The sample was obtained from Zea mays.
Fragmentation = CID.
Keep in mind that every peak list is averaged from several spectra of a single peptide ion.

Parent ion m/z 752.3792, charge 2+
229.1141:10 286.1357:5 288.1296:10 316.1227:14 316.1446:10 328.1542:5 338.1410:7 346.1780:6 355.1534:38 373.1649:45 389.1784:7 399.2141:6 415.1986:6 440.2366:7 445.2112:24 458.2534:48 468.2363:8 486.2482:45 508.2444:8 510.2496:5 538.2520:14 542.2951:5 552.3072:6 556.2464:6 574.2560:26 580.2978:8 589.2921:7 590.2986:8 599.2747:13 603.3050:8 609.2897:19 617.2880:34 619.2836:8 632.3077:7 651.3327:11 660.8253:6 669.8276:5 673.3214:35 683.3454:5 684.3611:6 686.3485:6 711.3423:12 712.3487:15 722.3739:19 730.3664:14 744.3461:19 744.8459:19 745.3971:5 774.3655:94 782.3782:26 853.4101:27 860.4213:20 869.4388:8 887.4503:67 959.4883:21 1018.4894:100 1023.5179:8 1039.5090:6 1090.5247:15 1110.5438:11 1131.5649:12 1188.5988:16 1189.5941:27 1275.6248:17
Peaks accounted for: 445.2112 [y4]; 574.2560 [y5 +E]; 673.3214 [y6 +V]; 774.3655 [y7 +T]; 887.4503 [y8 +I]; 1018.4894 [y9 +M]; 1131.5649 [y10 +I]; 1188.5988 [y11 +G]; 1275.6248 [y12 +S]; 229.1141 [b2 +DL]; 316.1446 [b3 +S]; 373.1649 [b4 +G]; 486.2482 [b5 +I]; 617.2880 [b6 +M]; 730.3664 [b7 +I]; 669.8276 [b13 2+]; 556.2464 [y5-H2O]; 869.4388 [y8-H2O]; 355.1534 [b4-H2O]; 468.2363 [b5-H2O]; 599.2747 [b6-H2O]; 712.3487 [b7-H2O]; 660.8253 [b13-H2O 2+]; 458.2534 [a5]; 589.2921 [a6]; 338.1410 [int(EHA)]; 346.1780 [int(MIT)]; 389.1784 [int(SGIM)]
Leading candidate: DLSGIMITVEHAAF
Confidence: 99%
Formula: C67H106N16O21S